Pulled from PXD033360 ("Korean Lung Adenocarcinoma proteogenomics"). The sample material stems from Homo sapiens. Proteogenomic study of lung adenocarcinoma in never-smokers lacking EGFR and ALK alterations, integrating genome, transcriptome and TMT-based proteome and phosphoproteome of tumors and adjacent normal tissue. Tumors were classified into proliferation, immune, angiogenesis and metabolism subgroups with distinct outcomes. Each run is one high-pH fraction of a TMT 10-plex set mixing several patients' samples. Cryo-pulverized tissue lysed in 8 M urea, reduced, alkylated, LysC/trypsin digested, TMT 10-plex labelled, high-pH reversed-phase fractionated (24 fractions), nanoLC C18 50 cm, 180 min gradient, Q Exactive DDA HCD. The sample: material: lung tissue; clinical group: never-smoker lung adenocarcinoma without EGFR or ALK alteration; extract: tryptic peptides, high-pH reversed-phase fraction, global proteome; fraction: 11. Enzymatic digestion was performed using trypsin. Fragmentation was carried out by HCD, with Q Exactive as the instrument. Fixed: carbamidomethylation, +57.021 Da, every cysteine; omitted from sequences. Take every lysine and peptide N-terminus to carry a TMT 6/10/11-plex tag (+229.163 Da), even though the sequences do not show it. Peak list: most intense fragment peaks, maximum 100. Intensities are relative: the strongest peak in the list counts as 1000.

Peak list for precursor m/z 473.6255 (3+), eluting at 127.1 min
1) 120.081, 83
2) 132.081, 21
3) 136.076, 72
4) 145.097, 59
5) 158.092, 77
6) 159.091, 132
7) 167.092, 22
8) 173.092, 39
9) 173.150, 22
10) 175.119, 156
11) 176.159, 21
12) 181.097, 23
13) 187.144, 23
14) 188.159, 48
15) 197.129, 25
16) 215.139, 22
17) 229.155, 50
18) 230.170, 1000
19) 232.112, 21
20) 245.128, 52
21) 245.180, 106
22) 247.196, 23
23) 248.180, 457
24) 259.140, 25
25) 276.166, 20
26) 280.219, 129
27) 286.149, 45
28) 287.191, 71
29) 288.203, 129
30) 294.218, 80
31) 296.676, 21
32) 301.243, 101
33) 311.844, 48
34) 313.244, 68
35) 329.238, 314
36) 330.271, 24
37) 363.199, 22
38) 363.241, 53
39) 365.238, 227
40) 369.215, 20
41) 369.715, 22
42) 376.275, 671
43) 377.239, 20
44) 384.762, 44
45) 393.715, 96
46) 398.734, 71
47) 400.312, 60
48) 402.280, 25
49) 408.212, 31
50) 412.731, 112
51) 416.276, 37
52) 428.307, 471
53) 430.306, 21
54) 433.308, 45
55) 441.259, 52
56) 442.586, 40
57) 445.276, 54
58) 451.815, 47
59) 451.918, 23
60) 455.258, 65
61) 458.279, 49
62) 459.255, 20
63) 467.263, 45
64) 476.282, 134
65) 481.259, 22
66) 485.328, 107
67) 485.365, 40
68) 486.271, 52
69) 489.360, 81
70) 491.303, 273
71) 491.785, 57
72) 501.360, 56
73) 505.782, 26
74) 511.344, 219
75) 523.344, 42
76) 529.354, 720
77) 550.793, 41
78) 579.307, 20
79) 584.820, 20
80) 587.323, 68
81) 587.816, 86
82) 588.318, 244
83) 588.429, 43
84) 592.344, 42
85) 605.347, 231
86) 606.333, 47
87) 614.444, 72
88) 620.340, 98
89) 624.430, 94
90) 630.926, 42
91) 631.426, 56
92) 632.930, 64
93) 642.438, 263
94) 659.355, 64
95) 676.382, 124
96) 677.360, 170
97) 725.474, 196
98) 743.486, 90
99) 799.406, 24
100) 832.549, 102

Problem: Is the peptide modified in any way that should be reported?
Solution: Modifications to report: none.

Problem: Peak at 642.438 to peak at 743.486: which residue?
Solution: Delta = 101.048; match: threonine (T) (residue mass 101.048).

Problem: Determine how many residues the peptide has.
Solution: Residue count: 9.

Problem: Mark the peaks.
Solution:
- 145.097: int TA-CO
- 173.092: int TA
- 187.144: int TL-CO
- 197.129: int TL-H2O
- 215.139: int TL
- 230.170: cleaved tag
- 301.243: a1
- 329.238: b1
- 376.275: y1
- 400.312: a2
- 428.307: b2
- 491.303: y2
- 501.360: a3
- 511.344: b3-H2O
- 529.354: b3
- 588.318: y3-NH3
- 605.347: y3
- 614.444: a4
- 624.430: b4-H2O
- 642.438: b4
- 659.355: y4-NH3
- 676.382: y4
- 725.474: b5-H2O
- 743.486: b5

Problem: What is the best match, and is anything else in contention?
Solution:
  VVTLTANDK 99%

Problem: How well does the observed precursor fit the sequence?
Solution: 0.0 ppm, based on a calculated m/z of 473.6255.

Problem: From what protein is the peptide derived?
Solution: Transmembrane 7 superfamily member 3 (TM7SF3, Q9NS93), residues 231 to 239.